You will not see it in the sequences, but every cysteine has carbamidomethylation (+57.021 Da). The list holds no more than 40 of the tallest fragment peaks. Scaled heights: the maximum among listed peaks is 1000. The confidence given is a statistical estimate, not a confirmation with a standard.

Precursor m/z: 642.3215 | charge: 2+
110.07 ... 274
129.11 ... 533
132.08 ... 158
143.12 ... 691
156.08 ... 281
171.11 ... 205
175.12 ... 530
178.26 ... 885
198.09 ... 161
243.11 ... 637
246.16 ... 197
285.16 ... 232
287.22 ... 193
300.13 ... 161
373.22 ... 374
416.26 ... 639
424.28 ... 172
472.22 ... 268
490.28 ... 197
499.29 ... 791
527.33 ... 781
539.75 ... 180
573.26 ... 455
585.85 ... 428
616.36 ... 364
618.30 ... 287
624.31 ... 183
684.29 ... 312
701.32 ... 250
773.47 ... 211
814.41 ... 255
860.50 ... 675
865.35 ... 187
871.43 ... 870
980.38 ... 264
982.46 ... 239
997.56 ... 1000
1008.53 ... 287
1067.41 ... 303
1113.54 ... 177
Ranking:
#1 GINQGLQTTQSH	99%
Molecular formula: C52H86N18O20
Monoisotopic mass: 1282.6266 Da
Intensity explained: 35%
Bond coverage: 9 of 11
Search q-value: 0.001
From protein: Flagellin (flaCch2, Q2KCF0)
Residues: 19-30
Specificity: one end was not made by the enzyme
Order taken from the database: G1-I2, T9-Q10
Annotation: 110.07 -> imm. H; 143.12 -> a2; 156.08 -> y1; 171.11 -> b2; 243.11 -> y2; 285.16 -> b3; 300.13 -> int(NQG); 472.22 -> y4; 573.26 -> y5; 684.29 -> y6-NH3; 701.32 -> y6; 814.41 -> y7; 871.43 -> y8; 982.46 -> y9-NH3; 1113.54 -> y10

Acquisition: This sample is of Rhizobium etli CFN 42 origin. Sample conditions: strain: CFN42; material: free-living cells; setting: free-living culture; time: 6 h growth; medium: minimal medium with ammonium chloride and succinate. Proteolysis: trypsin. Peptides were fragmented with HCD and the spectra were recorded on LTQ.